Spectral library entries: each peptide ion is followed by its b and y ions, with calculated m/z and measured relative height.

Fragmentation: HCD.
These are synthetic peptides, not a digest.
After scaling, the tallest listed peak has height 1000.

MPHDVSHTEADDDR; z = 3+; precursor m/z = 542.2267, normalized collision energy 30
229.101/121 "b2"
290.146/30 "y2"
366.159/91 "b3"
402.677/273 "b7++"
453.200/91 "b8++"
479.697/182 "y8++"
481.186/30 "b4"
523.213/91 "y9++"
572.747/151 "y10++"
580.255/30 "b5"
630.260/545 "y11++"
667.287/91 "b6"
698.790/1000 "y12++"
747.316/757 "y13++"
804.346/61 "b7"
821.327/515 "y7"
958.386/61 "y8"
1045.418/91 "y9"
1144.487/30 "y10"
1259.513/61 "y11"

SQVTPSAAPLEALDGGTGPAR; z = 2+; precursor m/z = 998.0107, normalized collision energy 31
175.119/30 "y1"
216.098/710 "b2"
315.166/290 "b3"
343.209/20 "y3"
400.230/60 "y4"
416.214/210 "b4"
501.278/20 "y5"
513.267/10 "b5"
558.299/20 "y6"
615.321/470 "y7"
627.328/100 "y13++"
662.846/30 "y14++"
671.336/30 "b7"
698.365/30 "y15++"
730.348/110 "y8"
742.373/50 "b8"
790.407/180 "y17++"
840.931/50 "y18++"
843.432/70 "y9"
914.469/170 "y10"
1043.512/90 "y11"
1156.596/50 "y12"
1253.648/1000 "y13"
1324.686/260 "y14"
1395.723/90 "y15"
1482.755/70 "y16"
1579.807/700 "y17"
1680.855/90 "y18"
1779.924/30 "y19"

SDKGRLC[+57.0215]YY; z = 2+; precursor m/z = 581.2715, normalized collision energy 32
182.081/373 "y1"
203.066/160 "b2"
272.646/13 "b5++"
329.188/133 "b6++"
331.161/13 "b3"
345.145/240 "y2"
409.203/253 "b7++"
480.242/547 "y7++"
490.735/240 "b8++"
505.175/40 "y3"
537.755/173 "y8++"
544.284/120 "b5"
657.368/80 "b6"
774.360/53 "y5"
817.398/200 "b7"
831.382/1000 "y6"
959.477/293 "y7"
980.462/107 "b8"
1074.504/27 "y8"

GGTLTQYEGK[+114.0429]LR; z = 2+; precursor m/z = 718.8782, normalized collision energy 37
115.050/20 "b2"
175.119/300 "y1"
216.098/310 "b3"
288.203/90 "y2"
329.182/30 "b4"
430.230/60 "b5"
530.341/50 "y3"
587.362/490 "y4"
716.405/530 "y5"
879.468/1000 "y6"
1007.527/630 "y7"
1108.575/900 "y8"
1221.659/60 "y9"

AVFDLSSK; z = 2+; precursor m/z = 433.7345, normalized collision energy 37
147.113/370 "y1"
171.113/450 "b2"
234.145/790 "y2"
321.177/1000 "y3"
434.261/670 "y4"
549.288/500 "y5"
696.356/740 "y6"
795.425/30 "y7"

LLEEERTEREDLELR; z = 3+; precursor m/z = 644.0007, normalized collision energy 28
175.119/100 "y1"
227.175/50 "b2"
288.203/450 "y2"
465.754/90 "y7++"
530.330/120 "y4"
578.801/50 "b9++"
643.323/100 "b10++"
645.357/20 "y5"
658.849/60 "y10++"
700.836/370 "b11++"
723.371/10 "y11++"
757.378/60 "b12++"
774.399/20 "y6"
821.900/1000 "b13++"
852.413/40 "y13++"
878.442/160 "b14++"
1000.495/20 "b8"

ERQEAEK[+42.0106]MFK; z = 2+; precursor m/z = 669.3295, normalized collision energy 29
147.113/470 "y1"
286.151/90 "b2"
294.181/700 "y2"
414.210/40 "b3"
425.222/240 "y3"
457.222/500 "b7++"
522.743/100 "b8++"
543.252/150 "b4"
595.327/270 "y4"
596.277/70 "b9++"
604.808/720 "y9++"
614.289/90 "b5"
724.370/90 "y5"
743.332/400 "b6"
795.407/170 "y6"
913.437/700 "b7"
924.450/70 "y7"
1044.478/1000 "b8"
1052.508/130 "y8"
1191.546/520 "b9"

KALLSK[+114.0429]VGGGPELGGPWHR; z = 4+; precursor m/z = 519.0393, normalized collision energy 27
175.119/60 "y1"
200.139/30 "b2"
298.159/60 "y4++"
312.178/50 "y2"
313.223/50 "b3"
326.669/50 "y5++"
350.182/20 "y9+++"
355.180/70 "y6++"
378.242/40 "b6++"
411.722/40 "y7++"
426.307/160 "b4"
427.777/60 "b7++"
440.227/30 "y13+++"
498.257/30 "y3"
513.340/50 "b5"
520.939/30 "y14+++"
524.770/120 "y9++"
553.281/100 "y10++"
581.791/150 "y11++"
587.645/30 "y16+++"
595.310/80 "y4"
610.302/1000 "y12++"
625.339/30 "y17+++"
626.356/60 "b12++"
652.331/100 "y5"
659.836/380 "y13++"
709.353/320 "y6"
755.477/90 "b6"
822.437/90 "y7"
824.421/30 "y15++"

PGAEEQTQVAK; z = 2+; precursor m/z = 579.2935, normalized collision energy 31
147.113/360 "y1"
155.081/600 "b2"
218.150/530 "y2"
226.119/490 "b3"
317.218/200 "y3"
355.161/310 "b4"
445.277/140 "y4"
484.204/180 "b5"
502.256/50 "y9++"
546.325/220 "y5"
612.262/150 "b6"
674.383/300 "y6"
713.310/110 "b7"
803.426/480 "y7"
841.369/380 "b8"
932.468/390 "y8"
940.437/210 "b9"
1003.505/450 "y9"
1011.474/100 "b10"
1060.527/1000 "y10"

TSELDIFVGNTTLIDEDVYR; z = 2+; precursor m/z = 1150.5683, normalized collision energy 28
175.119/80 "y1"
437.251/100 "y3"
546.241/420 "b5"
552.278/90 "y4"
659.325/240 "b6"
681.320/200 "y5"
796.347/330 "y6"
806.393/180 "b7"
905.461/190 "b8"
909.431/290 "y7"
1022.515/150 "y8"
1123.563/230 "y9"
1224.611/110 "y10"
1338.654/180 "y11"
1395.675/1000 "y12"
1494.743/340 "y13"
1641.812/380 "y14"
1754.896/80 "y15"

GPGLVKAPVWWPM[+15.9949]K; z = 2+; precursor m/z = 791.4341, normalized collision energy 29
147.113/90 "y1"
155.081/40 "b2"
212.103/110 "b3"
294.148/80 "y2"
325.187/180 "b4"
391.201/1000 "y3"
424.255/250 "b5"
552.350/60 "b6"
577.280/150 "y4"
579.810/10 "y9++"
596.337/30 "b11++"
623.388/250 "b7"
629.344/20 "y10++"
685.886/20 "y11++"
714.397/10 "y12++"
762.923/40 "y13++"
763.360/60 "y5"
819.509/80 "b9"
959.481/220 "y7"
1005.588/200 "b10"
1030.518/180 "y8"
1158.613/200 "y9"
1191.667/530 "b11"
1257.681/130 "y10"
1435.755/10 "b13"

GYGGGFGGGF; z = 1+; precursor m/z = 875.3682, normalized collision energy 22
223.108/20 "y2"
280.129/30 "y3"
335.135/20 "b4"
337.151/120 "y4"
392.156/60 "b5"
484.219/420 "y5"
539.225/600 "b6"
541.241/280 "y6"
596.246/260 "b7"
598.262/290 "y7"
653.268/310 "b8"
655.283/1000 "y8"
710.289/290 "b9"
818.347/50 "y9"